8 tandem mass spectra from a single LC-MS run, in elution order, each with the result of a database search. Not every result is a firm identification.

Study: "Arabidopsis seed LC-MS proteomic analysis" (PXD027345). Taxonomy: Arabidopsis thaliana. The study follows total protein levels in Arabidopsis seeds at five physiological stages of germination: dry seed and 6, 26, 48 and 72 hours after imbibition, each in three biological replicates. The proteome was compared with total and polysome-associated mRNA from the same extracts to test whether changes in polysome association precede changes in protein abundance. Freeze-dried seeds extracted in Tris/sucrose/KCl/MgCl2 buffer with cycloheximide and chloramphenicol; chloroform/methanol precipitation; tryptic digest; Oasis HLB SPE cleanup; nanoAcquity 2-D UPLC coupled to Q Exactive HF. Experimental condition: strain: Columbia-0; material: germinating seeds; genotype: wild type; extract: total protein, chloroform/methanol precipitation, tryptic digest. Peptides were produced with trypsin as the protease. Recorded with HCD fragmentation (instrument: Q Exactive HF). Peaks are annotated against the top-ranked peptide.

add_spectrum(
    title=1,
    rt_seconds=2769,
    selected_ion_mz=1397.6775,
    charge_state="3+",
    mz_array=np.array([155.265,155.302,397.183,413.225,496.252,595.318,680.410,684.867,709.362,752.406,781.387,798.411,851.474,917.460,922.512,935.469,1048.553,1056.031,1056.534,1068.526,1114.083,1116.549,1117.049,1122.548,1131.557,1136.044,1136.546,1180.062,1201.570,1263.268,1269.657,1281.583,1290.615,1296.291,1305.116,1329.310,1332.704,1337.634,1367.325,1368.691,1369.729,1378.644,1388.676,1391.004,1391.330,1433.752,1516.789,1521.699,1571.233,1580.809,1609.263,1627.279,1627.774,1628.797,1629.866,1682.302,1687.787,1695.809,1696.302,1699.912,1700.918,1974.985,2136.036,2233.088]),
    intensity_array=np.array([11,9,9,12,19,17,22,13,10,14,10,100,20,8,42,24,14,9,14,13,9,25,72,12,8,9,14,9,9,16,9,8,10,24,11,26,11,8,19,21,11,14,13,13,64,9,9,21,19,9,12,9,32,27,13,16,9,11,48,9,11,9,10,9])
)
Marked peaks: y9+ = 798.41; y10+ +H = 935.47; y11+ +L = 1048.55; y14+ +GQV = 1332.70; y15+ +T = 1433.75; y16+ +F = 1580.81; b4+ = 413.23; b7+ +PIE = 752.41; b8+ +V = 851.47; b9+ +A = 922.51; b12+ +PSY = 1269.66; b13++ +V = 684.87; b16+ +FLA = 1699.91; b18+ +C(+57.02)N(+0.98) = 1974.99; b20++ +HC(+57.02) = 1136.55; b21++ +S = 1180.06; b24++ +SYF = 1378.64; b27++ +TGQ = 1521.70; b28++ +V = 1571.23; b29++ +L = 1627.77; b30++ +H = 1696.30; y9-NH3+ = 781.39; b30-NH3++ = 1687.79; p-H2O+++ = 1391.00; p-NH3+++ = 1391.33; internal-PNGGA = 397.18; internal-PNGGAV = 496.25; b16+ isotope = 1700.92
Hits:
1. RAGQPIEVAPSYVFLAC(+57.02)N(+0.98)HC(+57.02)SSYFTGQVLHPNGGAVVNA picked at isotope +2, probability 90%
Chemical formula: C185H278N52O56S2 | Residues the ladder does not order: R1-Q4, P5-E7, P10-Y12, F14-A16, C17-N18, H19-C20, S22-Y23, G26-Q27, P31-A39

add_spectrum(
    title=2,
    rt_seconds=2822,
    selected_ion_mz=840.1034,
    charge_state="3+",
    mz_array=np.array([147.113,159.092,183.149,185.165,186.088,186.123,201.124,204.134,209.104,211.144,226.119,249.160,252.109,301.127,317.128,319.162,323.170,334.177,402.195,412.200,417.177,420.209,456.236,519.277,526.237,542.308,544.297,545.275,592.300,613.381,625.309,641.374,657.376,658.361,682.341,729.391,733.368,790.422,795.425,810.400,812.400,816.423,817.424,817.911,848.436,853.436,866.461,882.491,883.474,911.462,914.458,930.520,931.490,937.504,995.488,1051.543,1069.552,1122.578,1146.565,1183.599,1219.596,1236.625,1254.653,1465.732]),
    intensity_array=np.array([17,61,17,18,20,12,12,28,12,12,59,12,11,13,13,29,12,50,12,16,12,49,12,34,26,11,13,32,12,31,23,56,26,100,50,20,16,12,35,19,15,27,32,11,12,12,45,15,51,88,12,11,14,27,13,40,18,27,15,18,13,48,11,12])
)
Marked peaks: y1+ +K = 147.11; y2+ +G = 204.13; y3+ +N(+0.98) = 319.16; y4+ +T = 420.21; y5+ +V = 519.28; y6+ +Y = 682.34; y7+ +L = 795.43; y8+ +A = 866.46; y9+ +A = 937.50; y10+ +N = 1051.54; y11+ +A = 1122.58; y12+ +N = 1236.63; b5+ = 545.28; b6+ +L = 658.36; b8+ +PQ = 883.47; b9+ +W = 1069.55; b10+ +N = 1183.60; b10++ = 592.30; y2-H2O+ = 186.12; y4-H2O+ = 402.20; y12-NH3+ = 1219.60; b2-H2O+ = 226.12; b15-H2O++ = 817.91; b16-H2O++ = 853.44; internal-LP-CO = 183.15; internal-NA = 186.09; internal-VT = 201.12; internal-LP = 211.14; internal-PQW = 412.20; internal-N(+0.98)AMV = 417.18; internal-PQWN = 526.24; internal-PQWNV = 625.31; imm(W) = 159.09
Hits:
1. KN(+0.98)AMVLPQWNVNANAALYVTN(+0.98)GK, probability 75%
2. KNAMVLPQ(+0.98)WNVNANAALYVTN(+0.98)GK, probability 5%
The peaks do not settle the modification site.
Protein: 12S seed storage protein CRB (CRB, P15456) | Organism: Arabidopsis thaliana

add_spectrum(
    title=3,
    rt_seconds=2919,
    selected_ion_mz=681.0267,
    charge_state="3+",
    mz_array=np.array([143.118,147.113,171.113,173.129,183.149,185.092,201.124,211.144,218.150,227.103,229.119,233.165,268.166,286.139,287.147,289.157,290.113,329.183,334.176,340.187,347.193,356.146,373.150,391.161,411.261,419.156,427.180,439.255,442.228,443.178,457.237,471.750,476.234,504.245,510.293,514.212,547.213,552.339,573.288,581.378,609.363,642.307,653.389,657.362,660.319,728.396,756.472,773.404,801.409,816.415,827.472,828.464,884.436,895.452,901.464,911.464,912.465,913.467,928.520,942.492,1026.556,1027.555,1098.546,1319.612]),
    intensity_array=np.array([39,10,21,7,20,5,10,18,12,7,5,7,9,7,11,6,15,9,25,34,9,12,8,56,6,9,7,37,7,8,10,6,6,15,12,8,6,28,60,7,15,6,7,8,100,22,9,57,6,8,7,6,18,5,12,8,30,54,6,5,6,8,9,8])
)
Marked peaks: y1+ +K = 147.11; y2+ +A = 218.15; y3+ +E = 347.19; y4+ +E = 476.23; y5+ +P = 573.29; y5++ = 287.15; y6+ +S = 660.32; y7+ +I = 773.40; y8+ +Q = 901.46; y12+ = 1319.61; b2+ +GL = 171.11; b3+ +P = 268.17; b5+ +LE = 510.29; b6+ +V = 609.36; y2-NH3+ = 201.12; y3-H2O+ = 329.18; y6-H2O+ = 642.31; y8-NH3+ = 884.44; y8-H2O++ = 442.23; a2+ = 143.12; internal-LP-CO = 183.15; internal-SP = 185.09; internal-LP = 211.14; internal-PE = 227.10; internal-EV = 229.12; internal-PLE = 340.19; internal-PEE = 356.15; internal-TN(-17.03)GY = 419.16; internal-PEEA = 427.18; internal-PLEV = 439.26; internal-SPEE = 443.18; internal-PLEVI = 552.34; internal-PLEVIT = 653.39
Hits:
1. GLPLEVITN(-17.03)GYQISPEEAK, probability 70%

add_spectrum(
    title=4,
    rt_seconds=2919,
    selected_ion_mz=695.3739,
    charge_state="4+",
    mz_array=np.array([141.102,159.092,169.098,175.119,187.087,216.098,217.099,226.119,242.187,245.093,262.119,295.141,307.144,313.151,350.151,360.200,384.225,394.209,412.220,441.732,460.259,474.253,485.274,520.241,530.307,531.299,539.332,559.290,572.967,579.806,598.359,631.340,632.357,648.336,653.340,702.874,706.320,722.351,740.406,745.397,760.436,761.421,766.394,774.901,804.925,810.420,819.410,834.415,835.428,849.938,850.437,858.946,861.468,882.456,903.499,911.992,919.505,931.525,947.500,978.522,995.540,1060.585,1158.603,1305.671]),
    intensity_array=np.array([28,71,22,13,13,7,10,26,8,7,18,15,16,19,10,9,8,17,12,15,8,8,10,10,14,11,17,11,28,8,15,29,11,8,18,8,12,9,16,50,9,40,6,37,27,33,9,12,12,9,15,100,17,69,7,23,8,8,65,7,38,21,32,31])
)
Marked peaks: y1+ +R = 175.12; y3+ +GQ = 360.20; y5+ +GL = 530.31; y7+ +NT = 745.40; y8+ +H = 882.46; y8++ = 441.73; y9+ +L = 995.54; y10+ +Y = 1158.60; y10++ = 579.81; y11+ +F = 1305.67; y11++ = 653.34; y12++ +V = 702.87; y14++ +GS = 774.90; y15++ +A = 810.42; y16++ +P = 858.95; y16+++ = 572.97; b2+ +LK = 242.19; b5+ +AGD = 485.27; b6+ +I = 598.36; b7+ +Y = 761.42; b8+ +W = 947.50; b8++ = 474.25; b9+ +I = 1060.59; y9-NH3+ = 978.52; y14-NH3++ = 766.39; y16-H2O++ = 849.94; y16-NH3++ = 850.44; a8+ = 919.51; internal-PA-CO = 141.10; internal-PA = 169.10; internal-NT = 216.10; internal-PAG = 226.12; internal-PAGS = 313.15; internal-YW = 350.15; internal-PAGSV = 412.22; internal-PAGSVF = 559.29; imm(W) = 159.09
Hits:
1. LKAGDIYWIPAGSVFYLHNTGLGQR picked at isotope +2, probability 99%
Chemical formula: C130H194N34O34 | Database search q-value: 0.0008 | Residues the ladder does not order: L1-K2, A3-D5, G12-S13, N19-T20, G21-L22, G23-Q24

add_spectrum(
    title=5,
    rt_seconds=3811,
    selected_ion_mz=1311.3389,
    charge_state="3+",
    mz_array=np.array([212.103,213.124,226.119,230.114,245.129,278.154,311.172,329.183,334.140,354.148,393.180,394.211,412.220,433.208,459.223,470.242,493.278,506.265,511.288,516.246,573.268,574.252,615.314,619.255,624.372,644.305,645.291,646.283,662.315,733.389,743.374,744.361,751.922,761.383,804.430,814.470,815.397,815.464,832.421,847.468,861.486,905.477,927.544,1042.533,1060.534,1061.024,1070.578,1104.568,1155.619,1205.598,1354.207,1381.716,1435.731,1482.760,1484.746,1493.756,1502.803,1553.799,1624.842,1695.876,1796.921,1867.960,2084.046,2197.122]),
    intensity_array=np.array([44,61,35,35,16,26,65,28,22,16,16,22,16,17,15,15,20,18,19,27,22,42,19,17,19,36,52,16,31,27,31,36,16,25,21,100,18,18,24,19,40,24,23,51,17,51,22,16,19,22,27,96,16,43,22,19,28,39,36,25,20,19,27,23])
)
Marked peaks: y2+ +MK = 278.15; y3+ +D = 393.18; y4+ +L = 506.27; y6+ +NI = 733.39; y7+ +A = 804.43; y8+ +T = 905.48; y9+ +H = 1042.53; y10+ +I = 1155.62; y12+ +PE = 1381.72; y13+ +T = 1482.76; y14+ +A = 1553.80; y15+ +A = 1624.84; y16+ +A = 1695.88; y17+ +T = 1796.92; y18+ +A = 1867.96; y20+ +TD = 2084.05; y21+ +I = 2197.12; y26++ = 1354.21; y27++ +Y = 1435.73; b2+ +QT = 230.11; b3+ +V = 329.18; b6+ +FDA = 662.32; b7+ +V = 761.38; b8+ +A = 832.42; b10+ +LD = 1060.53; y28-NH3++ = 1484.75; b2-H2O+ = 212.10; b3-H2O+ = 311.17; b4-NH3+ = 459.22; b5-H2O+ = 573.27; b5-NH3+ = 574.25; b6-H2O+ = 644.31; b6-NH3+ = 645.29; b7-H2O+ = 743.37; b7-NH3+ = 744.36; b8-NH3+ = 815.40; internal-FDA = 334.14; internal-PNVT = 412.22; internal-VFDA = 433.21; internal-PNVTV = 511.29; internal-PNVTVI = 624.37
Hits:
1. QTVFDAVALDYPNVTVITDATAAATPEIHTANILDMK picked at isotope +2, probability 99%
Chemical formula: C174H277N43O58S | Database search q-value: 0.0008 | Residues the ladder does not order: Q1-T2, F4-A6, L9-D10, P12-V16, T18-D19, P26-E27, N32-I33, M36-K37

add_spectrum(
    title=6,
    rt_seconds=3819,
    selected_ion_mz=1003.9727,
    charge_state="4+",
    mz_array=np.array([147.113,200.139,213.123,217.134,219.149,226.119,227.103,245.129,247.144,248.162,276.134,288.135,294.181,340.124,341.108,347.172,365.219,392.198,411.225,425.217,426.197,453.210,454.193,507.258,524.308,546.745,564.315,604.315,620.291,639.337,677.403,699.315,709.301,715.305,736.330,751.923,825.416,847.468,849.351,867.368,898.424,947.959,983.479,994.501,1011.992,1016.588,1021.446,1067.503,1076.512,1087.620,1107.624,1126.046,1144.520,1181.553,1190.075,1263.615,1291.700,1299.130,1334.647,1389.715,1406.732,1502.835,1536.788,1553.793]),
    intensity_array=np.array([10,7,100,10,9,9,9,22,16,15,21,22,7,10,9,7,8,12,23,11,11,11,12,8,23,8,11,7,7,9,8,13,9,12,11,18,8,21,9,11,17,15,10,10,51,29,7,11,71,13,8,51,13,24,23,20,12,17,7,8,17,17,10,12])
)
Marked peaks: y1+ +K = 147.11; y2+ +T = 248.16; y3+ +Y = 411.23; y4+ +I = 524.31; y5+ +D = 639.34; y6+ +W = 825.42; y15++ = 898.42; y16++ +V = 947.96; y17++ +A = 983.48; y18++ +G = 1011.99; y19++ +E = 1076.51; y20++ +V = 1126.05; y21++ +Q = 1190.08; y22++ +F = 1263.62; y23++ +A = 1299.13; y24++ +A = 1334.65; b7+ = 736.33; b8+ +M = 867.37; y19-H2O++ = 1067.50; y21-NH3++ = 1181.55; b3-H2O+ = 288.14; internal-FP-CO = 217.13; internal-PE = 227.10; internal-FP = 245.13; internal-FQ = 276.13; internal-AFQ = 347.17; internal-PEGFMF = 709.30
Hits:
1. ASFPEGFMFGTATAAFQVEGAVNEGC(+57.02)RGPSLWDIYTK picked at isotope +1, probability 99%
Chemical formula: C181H263N45O55S2 | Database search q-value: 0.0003 | Residues the ladder does not order: A1-F7, F9-T13, N23-L31

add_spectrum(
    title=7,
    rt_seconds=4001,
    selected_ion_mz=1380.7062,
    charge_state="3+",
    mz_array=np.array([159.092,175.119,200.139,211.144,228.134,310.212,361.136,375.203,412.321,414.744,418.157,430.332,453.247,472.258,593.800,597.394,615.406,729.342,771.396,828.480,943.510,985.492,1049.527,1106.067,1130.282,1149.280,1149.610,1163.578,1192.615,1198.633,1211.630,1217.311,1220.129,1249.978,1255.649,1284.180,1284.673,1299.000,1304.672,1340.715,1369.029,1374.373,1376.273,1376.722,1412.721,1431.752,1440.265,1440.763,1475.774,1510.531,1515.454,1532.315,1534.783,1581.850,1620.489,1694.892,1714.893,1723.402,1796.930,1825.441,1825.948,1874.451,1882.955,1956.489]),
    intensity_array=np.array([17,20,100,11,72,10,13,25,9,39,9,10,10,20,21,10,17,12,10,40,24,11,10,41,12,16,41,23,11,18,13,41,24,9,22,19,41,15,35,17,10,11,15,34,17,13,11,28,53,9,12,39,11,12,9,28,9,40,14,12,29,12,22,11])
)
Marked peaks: y1+ +R = 175.12; y7+ = 828.48; y7++ = 414.74; y8+ +D = 943.51; y8++ = 472.26; y10++ +QD = 593.80; y13++ +LQN = 771.40; y17++ = 985.49; y18++ +Q = 1049.53; y19++ +L = 1106.07; y20++ +D = 1163.58; y21++ +I = 1220.13; y22++ +K = 1284.18; y23++ +L = 1340.72; y25++ +QA = 1440.27; y26++ +A = 1475.77; y27++ +I = 1532.32; y28++ +V = 1581.85; y30++ +PE = 1694.89; y31++ +G = 1723.40; y32++ +F = 1796.93; y33++ +G = 1825.44; y34++ +N(+0.98) = 1882.96; y34+++ = 1255.65; y35++ +F = 1956.49; y35+++ = 1304.67; b2+ +NI = 228.13; b3+ +F = 375.20; y21-NH3++ = 1211.63; y25-NH3++ = 1431.75; y31-NH3++ = 1714.89; y34-NH3++ = 1874.45; a2+ = 200.14; p-H2O+++ = 1374.37; y22++ isotope = 1284.67; y25++ isotope = 1440.76; y33++ isotope = 1825.95
Hits:
1. NIFN(+0.98)GFGPEVIAQALKIDLQTAQQLQNQDDNRGNIVR picked at isotope +1, probability 85%
Chemical formula: C179H288N54O59 | Residues the ladder does not order: N1-I2, P8-E9, Q13-A14, T21-Q24, L25-N27, Q28-D29, N31-V36

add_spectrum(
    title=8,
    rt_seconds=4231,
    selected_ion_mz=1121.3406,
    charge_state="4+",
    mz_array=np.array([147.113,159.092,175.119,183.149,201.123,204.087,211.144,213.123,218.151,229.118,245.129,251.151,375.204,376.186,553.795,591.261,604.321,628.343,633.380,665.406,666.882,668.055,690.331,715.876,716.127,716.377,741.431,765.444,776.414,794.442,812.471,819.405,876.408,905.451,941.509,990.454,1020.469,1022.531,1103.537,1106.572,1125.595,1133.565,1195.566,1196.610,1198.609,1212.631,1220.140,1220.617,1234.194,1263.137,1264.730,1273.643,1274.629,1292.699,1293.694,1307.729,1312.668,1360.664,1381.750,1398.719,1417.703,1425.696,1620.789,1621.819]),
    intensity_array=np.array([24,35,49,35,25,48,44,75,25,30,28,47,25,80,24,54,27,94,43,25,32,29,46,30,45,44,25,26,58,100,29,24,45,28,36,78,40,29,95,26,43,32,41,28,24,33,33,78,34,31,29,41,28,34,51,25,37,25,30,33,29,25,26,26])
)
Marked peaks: y1+ +K = 147.11; y2+ +A = 218.15; y5+ +DEE = 591.26; y6+ +V = 690.33; y7+ +W = 876.41; y8+ +N = 990.45; y9+ +L = 1103.54; y11+ +GI = 1273.64; y12+ +S = 1360.66; y13+ +G = 1417.70; b2+ +IH = 251.15; b6+ = 665.41; b7+ +E = 794.44; b10+ +PNT = 1106.57; b10++ = 553.80; b12++ +IL = 666.88; b22++ = 1234.19; b23++ +F = 1307.73; y2-NH3+ = 201.12; y10-H2O+ = 1198.61; y29-H2O++ = 1621.82; imm(W) = 159.09
Hits:
1. IHSITLEPNTILLPLLLHSDM(+15.99)VFFVDSGSGILNWVDEEAK picked at isotope +3, probability 85%
Chemical formula: C205H320N48O62S | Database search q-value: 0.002 | Residues the ladder does not order: I1-H2, S3-L6, P8-T10, L13-V22, F24-S27, G30-I31, D36-E38